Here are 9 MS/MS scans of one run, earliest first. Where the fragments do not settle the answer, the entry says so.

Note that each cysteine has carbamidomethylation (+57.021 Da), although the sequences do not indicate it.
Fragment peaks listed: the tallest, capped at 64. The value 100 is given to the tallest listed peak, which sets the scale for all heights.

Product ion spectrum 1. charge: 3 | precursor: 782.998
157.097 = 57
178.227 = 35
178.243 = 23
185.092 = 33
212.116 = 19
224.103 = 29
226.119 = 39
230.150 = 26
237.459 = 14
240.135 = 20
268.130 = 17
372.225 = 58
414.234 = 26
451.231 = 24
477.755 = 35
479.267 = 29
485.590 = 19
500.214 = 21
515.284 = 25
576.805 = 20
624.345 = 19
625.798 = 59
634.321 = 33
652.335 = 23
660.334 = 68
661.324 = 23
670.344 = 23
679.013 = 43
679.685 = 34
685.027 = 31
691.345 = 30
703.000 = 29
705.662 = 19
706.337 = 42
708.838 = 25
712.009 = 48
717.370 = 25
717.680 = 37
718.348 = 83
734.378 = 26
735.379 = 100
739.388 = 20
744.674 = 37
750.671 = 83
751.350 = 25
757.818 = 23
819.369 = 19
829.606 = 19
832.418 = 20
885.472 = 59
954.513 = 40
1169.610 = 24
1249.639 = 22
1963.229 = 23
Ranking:
1. SPTKTHT[+79.9663]PS[+79.9663]PTS[+79.9663]PKSNSPQK [95%]
Elemental formula: C89H150N27O41P3
Fragment assignments:
- a2, 157.097
- b2, 185.092
- PQ internal, 226.119
- TK internal, 230.150
- b3-H2O, 268.130
- y3, 372.225
- b4, 414.234
- y9-H3PO4^2, 477.755
- b9-H3PO4^2, 500.214
- b5, 515.284
- y11-H3PO4^2, 576.805
- a6, 624.345
- y11^2, 625.798
- b6-H2O, 634.321
- b6, 652.335
- y6, 660.334
- y13-H3PO4^2, 708.838
- b7-H3PO4, 735.379
- y13^2, 757.818
- b8-H3PO4, 832.418
- y8, 885.472
- y9-H3PO4, 954.513

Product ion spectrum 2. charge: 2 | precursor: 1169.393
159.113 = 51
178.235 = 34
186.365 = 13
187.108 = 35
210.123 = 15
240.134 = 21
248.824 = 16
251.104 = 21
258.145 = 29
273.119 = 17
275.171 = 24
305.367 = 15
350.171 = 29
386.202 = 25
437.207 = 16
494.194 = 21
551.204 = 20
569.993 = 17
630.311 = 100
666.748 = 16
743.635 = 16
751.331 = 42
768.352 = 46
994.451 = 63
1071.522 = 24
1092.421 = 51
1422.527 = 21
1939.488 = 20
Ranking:
1. SVYSGQDDES[+79.9663]PES[+79.9663]S[+79.9663]PEEQK [80%]
Fragment assignments:
- a2, 159.113
- b2, 187.108
- YS internal, 251.104
- y2-NH3, 258.145
- SGQ internal, 273.119
- y2, 275.171
- b3, 350.171
- y3-H2O, 386.202
- b4, 437.207
- y5, 630.311
- y9-H3PO4, 1092.421

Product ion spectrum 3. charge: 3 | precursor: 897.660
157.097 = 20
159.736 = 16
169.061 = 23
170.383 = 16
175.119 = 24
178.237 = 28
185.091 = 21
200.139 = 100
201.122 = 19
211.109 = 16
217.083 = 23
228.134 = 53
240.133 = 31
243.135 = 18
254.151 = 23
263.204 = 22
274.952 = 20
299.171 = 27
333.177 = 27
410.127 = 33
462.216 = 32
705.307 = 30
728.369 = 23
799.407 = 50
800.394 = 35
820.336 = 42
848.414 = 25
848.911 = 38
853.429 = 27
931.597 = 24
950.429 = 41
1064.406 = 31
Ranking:
1. NLAKPGVT[+79.9663]S[+79.9663]TS[+79.9663]DSEDEDDQEGEK [15%]
2. NLAKPGVT[+79.9663]S[+79.9663]TSDS[+79.9663]EDEDDQEGEK [10%]
3. NLAKPGVT[+79.9663]STS[+79.9663]DS[+79.9663]EDEDDQEGEK [10%]
4. NLAKPGVTS[+79.9663]TS[+79.9663]DS[+79.9663]EDEDDQEGEK [10%]
Fragment assignments (top candidate):
- a2, 200.139
- b2-NH3, 211.109
- b2, 228.134
- b5-NH3^2, 254.151
- b3, 299.171
- y3, 333.177
- y4, 462.216
- y6, 705.307
- y7, 820.336
- y9, 1064.406

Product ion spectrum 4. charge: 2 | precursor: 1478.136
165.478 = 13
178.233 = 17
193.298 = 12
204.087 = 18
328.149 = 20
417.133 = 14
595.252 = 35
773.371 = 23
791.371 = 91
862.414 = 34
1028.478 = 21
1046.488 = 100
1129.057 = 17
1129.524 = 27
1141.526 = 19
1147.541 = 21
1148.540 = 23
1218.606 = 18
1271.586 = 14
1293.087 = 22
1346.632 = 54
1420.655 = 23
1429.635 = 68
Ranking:
1. GSEPETPSEKVEGS[+79.9663]N[+0.9840]GAATPSAPVCGSGSK [60%]
Fragment assignments:
- PET internal, 328.149
- y6, 595.252
- y8-H2O, 773.371
- y8, 791.371
- y9, 862.414
- y11-H2O, 1028.478
- y11, 1046.488
- y12-H2O, 1129.524
- b11, 1141.526
- y12, 1147.541
- y12 M+1, 1148.540
- y14-H2O, 1271.586
- y15, 1346.632

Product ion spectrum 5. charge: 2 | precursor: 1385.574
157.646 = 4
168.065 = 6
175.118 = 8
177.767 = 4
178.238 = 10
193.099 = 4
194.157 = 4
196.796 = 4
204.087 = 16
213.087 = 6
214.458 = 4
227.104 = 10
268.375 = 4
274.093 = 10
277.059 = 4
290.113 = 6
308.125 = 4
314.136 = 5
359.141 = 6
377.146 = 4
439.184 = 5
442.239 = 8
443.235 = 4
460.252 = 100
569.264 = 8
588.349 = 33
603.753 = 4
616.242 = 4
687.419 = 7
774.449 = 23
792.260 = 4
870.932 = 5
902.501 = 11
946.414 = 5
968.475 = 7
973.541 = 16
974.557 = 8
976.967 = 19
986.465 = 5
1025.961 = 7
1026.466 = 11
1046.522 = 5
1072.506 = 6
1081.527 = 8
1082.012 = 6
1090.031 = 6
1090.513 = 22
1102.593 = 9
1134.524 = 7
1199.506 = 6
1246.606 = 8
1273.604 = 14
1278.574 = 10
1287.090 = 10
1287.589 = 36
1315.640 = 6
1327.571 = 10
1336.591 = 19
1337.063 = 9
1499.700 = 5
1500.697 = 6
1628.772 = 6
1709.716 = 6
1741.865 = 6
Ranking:
1. GYSSPEPDIQDS[+79.9663]SGS[+79.9663]EAQSVKPSTR with an M+1 precursor [50%]
2. GYSSPEPDIQDSS[+79.9663]GS[+79.9663]EAQSVKPSTR with an M+1 precursor [20%]
3. GYSSPEPDIQDS[+79.9663]S[+79.9663]GSEAQSVKPSTR with an M+1 precursor [20%]
Fragment assignments (top candidate):
- y1, 175.118
- a2, 193.099
- b3-H2O, 290.113
- b3, 308.125
- SPE internal, 314.136
- b4-H2O, 377.146
- PEPD internal, 439.184
- y4-H2O, 442.239
- y4, 460.252
- y5, 588.349
- y6, 687.419
- y7, 774.449
- y8, 902.501
- b9, 946.414
- y9, 973.541
- y19-H3PO4^2, 1025.961
- y19-H3PO4^2 M+1, 1026.466
- y10, 1102.593
- y13-H3PO4, 1315.640

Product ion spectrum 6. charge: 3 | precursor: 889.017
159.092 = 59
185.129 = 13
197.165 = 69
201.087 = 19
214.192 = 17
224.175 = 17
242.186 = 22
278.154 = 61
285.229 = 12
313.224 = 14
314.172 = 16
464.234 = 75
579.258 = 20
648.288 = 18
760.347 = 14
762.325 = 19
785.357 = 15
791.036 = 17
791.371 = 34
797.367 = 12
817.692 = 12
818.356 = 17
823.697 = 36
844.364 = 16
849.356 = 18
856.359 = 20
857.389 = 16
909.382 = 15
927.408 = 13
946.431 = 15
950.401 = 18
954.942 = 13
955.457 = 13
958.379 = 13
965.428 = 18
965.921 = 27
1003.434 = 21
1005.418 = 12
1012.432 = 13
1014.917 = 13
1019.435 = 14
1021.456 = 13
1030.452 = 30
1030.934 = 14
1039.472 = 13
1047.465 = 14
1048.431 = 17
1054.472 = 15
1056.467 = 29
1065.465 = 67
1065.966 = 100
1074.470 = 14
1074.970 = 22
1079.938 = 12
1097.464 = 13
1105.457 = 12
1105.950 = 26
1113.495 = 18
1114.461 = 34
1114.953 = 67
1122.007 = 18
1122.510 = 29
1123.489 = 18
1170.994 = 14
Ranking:
1. KIAELEEERS[+79.9663]QGS[+79.9663]TSNS[+79.9663]DWMK [85%]
Elemental formula: C100H164N29O48P3S
Fragment assignments:
- Imm-W, 159.092
- a2, 214.192
- b2-H2O, 224.175
- b2, 242.186
- y2, 278.154
- a3, 285.229
- b3, 313.224
- IAE internal, 314.172
- y3, 464.234
- y4, 579.258
- b13-H3PO4^2, 760.347
- y6-H3PO4, 762.325
- y7-H3PO4, 849.356
- precursor-H3PO4^3, 856.359
- y8-H3PO4, 950.401

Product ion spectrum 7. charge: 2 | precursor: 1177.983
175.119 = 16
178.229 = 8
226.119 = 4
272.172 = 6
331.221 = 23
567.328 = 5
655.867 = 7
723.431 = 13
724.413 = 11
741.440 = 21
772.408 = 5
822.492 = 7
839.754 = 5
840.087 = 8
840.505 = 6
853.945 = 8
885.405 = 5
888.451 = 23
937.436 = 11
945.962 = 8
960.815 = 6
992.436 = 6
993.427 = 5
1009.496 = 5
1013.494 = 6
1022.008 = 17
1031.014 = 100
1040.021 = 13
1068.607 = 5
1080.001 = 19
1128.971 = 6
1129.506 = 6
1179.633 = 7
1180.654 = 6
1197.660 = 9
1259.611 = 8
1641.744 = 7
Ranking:
1. AVDS[+79.9663]S[+79.9663]S[+79.9663]EEIEVEVPVVDRR [80%]
Fragment assignments:
- y1, 175.119
- y2, 331.221
- PVVDR internal, 567.328
- y11^2, 655.867
- y6-H2O, 723.431
- y6-NH3, 724.413
- y6, 741.440
- y7-H2O, 822.492
- y7, 840.505
- y9, 1068.607
- y10-H2O, 1179.633
- y10, 1197.660

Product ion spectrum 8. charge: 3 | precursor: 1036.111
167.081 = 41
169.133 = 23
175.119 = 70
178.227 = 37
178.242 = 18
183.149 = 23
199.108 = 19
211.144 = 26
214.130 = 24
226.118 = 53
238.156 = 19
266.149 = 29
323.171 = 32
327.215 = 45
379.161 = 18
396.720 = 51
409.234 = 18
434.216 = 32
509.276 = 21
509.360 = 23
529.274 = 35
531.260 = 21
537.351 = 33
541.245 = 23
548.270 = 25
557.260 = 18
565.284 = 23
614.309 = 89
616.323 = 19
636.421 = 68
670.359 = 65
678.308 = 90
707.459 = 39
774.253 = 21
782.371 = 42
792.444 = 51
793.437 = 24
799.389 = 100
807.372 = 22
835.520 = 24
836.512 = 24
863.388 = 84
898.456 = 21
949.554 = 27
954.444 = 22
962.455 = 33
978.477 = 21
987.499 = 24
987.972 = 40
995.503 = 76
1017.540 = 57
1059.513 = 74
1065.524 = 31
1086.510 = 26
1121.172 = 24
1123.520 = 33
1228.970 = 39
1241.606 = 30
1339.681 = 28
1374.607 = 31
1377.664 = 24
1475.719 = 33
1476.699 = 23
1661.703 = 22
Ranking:
1. GRIPIVAQNS[+79.9663]EEES[+79.9663]PLS[+79.9663]PVGQPM[+15.9949]GMAR [85%]
2. GRIPIVAQNS[+79.9663]EEES[+79.9663]PLS[+79.9663]PVGQPMGM[+15.9949]AR [10%]
Elemental formula: C120H203N36O50P3S2
Fragment assignments (top candidate):
- y1, 175.119
- b2, 214.130
- b3, 327.215
- y4, 434.216
- a5, 509.360
- b5, 537.351
- y6-CH4SO, 614.309
- b6, 636.421
- y6, 678.308
- b7, 707.459
- y8-CH4SO, 799.389
- b8, 835.520
- y8, 863.388
- y9-CH4SO, 898.456
- b9, 949.554
- y9, 962.455
- y10, 1059.513
- y12-H3PO4, 1241.606

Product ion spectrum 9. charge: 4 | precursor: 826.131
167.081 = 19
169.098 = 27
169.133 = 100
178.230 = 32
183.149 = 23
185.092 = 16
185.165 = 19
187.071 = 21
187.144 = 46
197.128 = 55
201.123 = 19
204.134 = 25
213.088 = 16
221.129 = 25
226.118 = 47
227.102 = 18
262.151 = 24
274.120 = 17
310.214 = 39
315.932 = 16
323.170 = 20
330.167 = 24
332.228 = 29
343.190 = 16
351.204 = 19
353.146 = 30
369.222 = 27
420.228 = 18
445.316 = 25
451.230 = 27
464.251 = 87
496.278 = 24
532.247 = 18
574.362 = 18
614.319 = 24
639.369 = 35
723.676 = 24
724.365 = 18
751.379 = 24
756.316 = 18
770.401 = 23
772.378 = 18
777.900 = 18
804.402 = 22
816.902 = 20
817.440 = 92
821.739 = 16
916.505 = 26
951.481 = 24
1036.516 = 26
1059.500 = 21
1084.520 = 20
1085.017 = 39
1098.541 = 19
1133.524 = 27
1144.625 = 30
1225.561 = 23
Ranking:
1. ADLPVITIDPAS[+79.9663]PQS[+79.9663]PES[+79.9663]VDLVNEELKGK [40%]
2. ADLPVIT[+79.9663]IDPAS[+79.9663]PQS[+79.9663]PESVDLVNEELKGK [30%]
3. ADLPVIT[+79.9663]IDPASPQS[+79.9663]PES[+79.9663]VDLVNEELKGK [5%]
Fragment assignments (top candidate):
- b2, 187.071
- y2, 204.134
- LPV internal, 310.214
- TID internal, 330.167
- y3, 332.228
- y4, 445.316
- b5, 496.278
- y5, 574.362
- PVITID internal, 639.369
- y19^3, 756.316
- y7, 817.440
- y8, 916.505
- y20-H3PO4^2, 1133.524
- y10, 1144.625

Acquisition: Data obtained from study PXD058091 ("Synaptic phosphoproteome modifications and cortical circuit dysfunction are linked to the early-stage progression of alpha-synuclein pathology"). Derived from Mus musculus. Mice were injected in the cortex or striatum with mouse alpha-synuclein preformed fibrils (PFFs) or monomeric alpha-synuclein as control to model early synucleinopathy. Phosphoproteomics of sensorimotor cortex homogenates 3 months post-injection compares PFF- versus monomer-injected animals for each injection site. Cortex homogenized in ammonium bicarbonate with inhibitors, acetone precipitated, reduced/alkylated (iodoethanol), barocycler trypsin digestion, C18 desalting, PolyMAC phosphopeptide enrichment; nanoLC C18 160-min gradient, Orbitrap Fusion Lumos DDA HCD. The sample: strain: C57; material: sensorimotor cortex homogenate; treatment: monomeric alpha-synuclein (control); time: 3 months post-injection; extract: phosphopeptide enrichment (PolyMAC). enzyme=trypsin. The fragmentation method was HCD, and the measurements were made on Orbitrap Fusion Lumos.